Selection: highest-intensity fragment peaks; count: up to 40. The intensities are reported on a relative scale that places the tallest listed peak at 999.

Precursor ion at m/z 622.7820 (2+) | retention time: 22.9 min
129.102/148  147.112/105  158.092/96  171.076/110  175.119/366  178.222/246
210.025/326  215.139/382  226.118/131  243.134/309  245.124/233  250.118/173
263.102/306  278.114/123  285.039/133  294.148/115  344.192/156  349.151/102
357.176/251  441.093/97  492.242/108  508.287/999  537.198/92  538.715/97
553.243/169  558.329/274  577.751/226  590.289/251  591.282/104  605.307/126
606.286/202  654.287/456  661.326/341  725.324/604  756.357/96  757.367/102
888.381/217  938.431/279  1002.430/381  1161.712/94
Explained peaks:
- 175.119: y(1)
- 553.243: y(5)
- 654.287: y(6)
- 725.324: y(7)
- 888.381: y(8)
- 1002.430: y(9)
- 243.134: b(2)
- 357.176: b(3)
- 591.282: b(5)
- 158.092: y(1)-NH3
- 245.124: y(2)-NH3
- 590.289: y(6)-CH4SO
- 661.326: y(7)-CH4SO
- 938.431: y(9)-CH4SO
- 215.139: a(2)
- 349.151: internal NYA
Top hit: LENYATSM[Oxidation]GSR (very high, 99%)
Modified residues: oxidation on M8
Chemical formula: C50H81N15O20S
Theoretical neutral mass: 1243.5503 Da
Precursor error: -0.7 ppm
Explained intensity: 50%
Bonds covered: 6 of 10
Source protein: T-complex protein 1 subunit alpha (TCP1, P17987)
Position in protein: 423-433
Neutral mass: 1243.549 Da
Cleavage: one end was not made by the enzyme
Order not shown by the fragments: L1-E2, S7-S10

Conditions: Sample species: Homo sapiens. Peptides were produced with trypsin as the protease. The fragmentation method was HCD, and the measurements were made on Orbitrap Fusion Lumos.